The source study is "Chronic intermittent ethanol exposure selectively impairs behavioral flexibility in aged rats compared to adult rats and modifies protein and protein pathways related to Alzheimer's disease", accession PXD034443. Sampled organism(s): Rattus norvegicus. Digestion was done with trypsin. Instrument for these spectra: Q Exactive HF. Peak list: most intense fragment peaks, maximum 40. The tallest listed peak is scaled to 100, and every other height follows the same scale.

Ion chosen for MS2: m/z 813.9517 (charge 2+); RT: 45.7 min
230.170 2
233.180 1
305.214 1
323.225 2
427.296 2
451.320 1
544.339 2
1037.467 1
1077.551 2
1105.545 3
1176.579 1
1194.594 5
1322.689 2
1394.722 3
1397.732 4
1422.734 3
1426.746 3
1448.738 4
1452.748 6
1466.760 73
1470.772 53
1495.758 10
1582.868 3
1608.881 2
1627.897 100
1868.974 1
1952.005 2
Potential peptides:
- (+304.21)-GTYLTNEAK(+304.21), carrying a sodium ion in place of a proton (+21.982 Da) at an undetermined site (prob. 30%)
Measured neutral mass: 1625.889 Da
Assigned peaks: 451.320 is y1 | 1105.545 is b7 | 1176.579 is b8 | 1077.551 is a7 | 305.214 is cleaved tag